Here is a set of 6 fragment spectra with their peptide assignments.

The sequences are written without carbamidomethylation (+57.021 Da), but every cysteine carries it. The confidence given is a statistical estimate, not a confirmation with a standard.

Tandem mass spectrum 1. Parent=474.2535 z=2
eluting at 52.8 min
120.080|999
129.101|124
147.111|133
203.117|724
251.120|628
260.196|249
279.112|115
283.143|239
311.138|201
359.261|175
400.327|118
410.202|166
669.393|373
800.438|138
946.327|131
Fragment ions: {"y(1) +K": 147.11, "y(2) +L": 260.20, "y(3) +V": 359.26, "y(5) +FY": 669.39, "y(6) +M": 800.44, "b(2) +FM": 279.11, "y(1)-H2O": 129.10, "a(2)": 251.12, "int FY-CO": 283.14, "int FY": 311.14, "int FYV": 410.20, "immonium F": 120.08}
Top candidate: FMFYVLK
Est. probability: 0.90
Error: -6.5 ppm
Share of listed intensity explained: 78%
Observed mass: 946.492 Da

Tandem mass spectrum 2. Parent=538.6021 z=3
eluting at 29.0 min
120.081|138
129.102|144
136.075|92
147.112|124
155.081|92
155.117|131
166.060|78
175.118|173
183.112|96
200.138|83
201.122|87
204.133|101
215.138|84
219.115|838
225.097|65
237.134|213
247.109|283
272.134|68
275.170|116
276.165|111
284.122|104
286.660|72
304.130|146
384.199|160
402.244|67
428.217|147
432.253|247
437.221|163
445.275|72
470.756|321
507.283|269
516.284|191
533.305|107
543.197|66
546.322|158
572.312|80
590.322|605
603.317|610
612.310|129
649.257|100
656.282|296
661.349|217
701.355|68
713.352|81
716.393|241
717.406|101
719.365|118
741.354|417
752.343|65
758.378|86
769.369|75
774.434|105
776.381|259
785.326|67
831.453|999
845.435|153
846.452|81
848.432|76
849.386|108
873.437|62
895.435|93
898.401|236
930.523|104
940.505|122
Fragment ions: {"y(1) +R": 175.12, "y(2) +T": 276.17, "y(4) +GV": 432.25, "y(5) +T": 533.31, "y(6) +G": 590.32, "y(7) +E": 719.37, "y(8) +G": 776.38, "y(9) +P": 873.44, "y(9)++": 437.22, "b(2) +VH": 237.13, "b(3) +F": 384.20, "b(5) +ID": 612.31, "b(6) +E": 741.35, "b(8) +PG": 895.44, "y(6)-H2O": 572.31, "y(6)-H2O++": 286.66, "y(7)-H2O": 701.36, "y(8)-H2O": 758.38, "y(9)-H2O++": 428.22, "a(6)": 713.35, "int EPG": 284.12, "immonium F": 120.08}
Top candidate: VHFIDEPGEGTGVTR
Est. probability: 0.99
Error: -0.0 ppm
Share of listed intensity explained: 33%
Observed mass: 1612.784 Da

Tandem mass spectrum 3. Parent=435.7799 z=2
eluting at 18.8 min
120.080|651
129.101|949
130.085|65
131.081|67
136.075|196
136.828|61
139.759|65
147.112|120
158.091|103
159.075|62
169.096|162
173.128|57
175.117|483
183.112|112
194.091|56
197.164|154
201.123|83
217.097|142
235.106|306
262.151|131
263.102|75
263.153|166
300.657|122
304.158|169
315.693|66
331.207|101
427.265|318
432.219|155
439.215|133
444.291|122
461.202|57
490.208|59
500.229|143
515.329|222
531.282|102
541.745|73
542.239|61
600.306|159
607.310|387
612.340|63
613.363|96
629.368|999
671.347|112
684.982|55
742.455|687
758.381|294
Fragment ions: {"y(1) +R": 175.12, "y(3) +GV": 331.21, "y(4) +L": 444.29, "y(5) +A": 515.33, "y(6) +N": 629.37, "y(7) +L": 742.46, "b(4)": 427.27, "y(1)-NH3": 158.09, "y(6)-NH3": 612.34}
Top candidate: KLNALGVR
Est. probability: 0.99
Error: +0.6 ppm
Share of listed intensity explained: 34%
Observed mass: 869.545 Da

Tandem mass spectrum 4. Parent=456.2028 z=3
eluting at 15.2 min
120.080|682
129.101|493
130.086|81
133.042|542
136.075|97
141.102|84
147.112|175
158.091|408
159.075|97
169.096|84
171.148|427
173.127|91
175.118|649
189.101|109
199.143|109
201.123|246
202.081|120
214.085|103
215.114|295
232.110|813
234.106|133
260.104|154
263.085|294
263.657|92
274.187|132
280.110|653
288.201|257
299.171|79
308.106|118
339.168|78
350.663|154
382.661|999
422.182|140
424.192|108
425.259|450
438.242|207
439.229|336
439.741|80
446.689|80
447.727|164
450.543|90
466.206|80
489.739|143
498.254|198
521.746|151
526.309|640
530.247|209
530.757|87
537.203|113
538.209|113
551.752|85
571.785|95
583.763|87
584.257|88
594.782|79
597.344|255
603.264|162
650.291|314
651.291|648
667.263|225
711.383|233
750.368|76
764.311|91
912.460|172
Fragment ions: {"y(1) +R": 175.12, "y(2) +L": 288.20, "y(3) +H": 425.26, "y(4) +T": 526.31, "y(4)++": 263.66, "y(5) +A": 597.34, "y(5)++": 299.17, "y(6) +N": 711.38, "y(8) +SN": 912.46, "y(9)++ +M[+15.9949]": 530.25, "b(2) +CF": 308.11, "y(1)-NH3": 158.09, "y(8)-H2O++": 447.73, "y(9)-CH4SO++": 498.25, "y(10)-H2O++": 594.78, "a(1)": 133.04, "a(2)": 280.11, "int NATH": 424.19, "immonium F": 120.08}
Top candidate: CFM[+15.9949]SNNATHLR
Est. probability: 0.99
Error: -3.8 ppm
Share of listed intensity explained: 40%
Observed mass: 1365.587 Da

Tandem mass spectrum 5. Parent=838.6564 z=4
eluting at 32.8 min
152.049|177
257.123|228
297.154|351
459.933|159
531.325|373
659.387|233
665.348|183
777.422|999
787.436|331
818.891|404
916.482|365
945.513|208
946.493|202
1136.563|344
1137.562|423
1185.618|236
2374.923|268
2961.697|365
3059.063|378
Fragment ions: {"y(5)": 531.33, "y(6) +Q": 659.39, "y(7) +Q": 787.44, "y(8) +E": 916.48, "y(10) +GY": 1136.56, "y(14)++": 818.89, "b(8)": 777.42, "b(10) +PA": 945.51, "int QQ": 257.12, "int QPA": 297.15, "y(10) M+1": 1137.56}
Top candidate: VPAPANVQPAQQQQEEPM[+15.9949]QQGYEQQAATLR
Est. probability: 0.90
Error: +0.5 ppm
Share of listed intensity explained: 68%
Observed mass: 3350.596 Da

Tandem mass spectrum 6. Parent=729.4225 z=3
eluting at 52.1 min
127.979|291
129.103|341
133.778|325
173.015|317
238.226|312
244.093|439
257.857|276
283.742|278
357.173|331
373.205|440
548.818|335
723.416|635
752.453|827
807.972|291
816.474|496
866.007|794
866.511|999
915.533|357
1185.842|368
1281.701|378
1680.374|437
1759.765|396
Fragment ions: {"y(3) +PEK": 373.21, "y(13)++": 752.45, "y(14)++ +Q": 816.47, "y(15)++ +V": 866.01, "y(16)++ +V": 915.53, "b(2) +QD": 244.09, "b(3) +L": 357.17, "y(1)-H2O": 129.10, "y(14)-NH3++": 807.97, "precursor-H2O+++": 723.42, "y(15)++ M+1": 866.51}
Top candidate: QDLVVQPVRPNLLVELPEK
Est. probability: 0.90
Error: -0.6 ppm
Share of listed intensity explained: 62%
Observed mass: 2185.246 Da

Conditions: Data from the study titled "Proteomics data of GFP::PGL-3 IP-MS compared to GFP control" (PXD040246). The sample comes from Caenorhabditis elegans. Sample details: material: embryos; treatment: heat stress (26 °C); extract: GFP-Trap immunoprecipitation. The proteins had been digested by trypsin. Spectra from Orbitrap Exploris 480, fragmentation method HCD.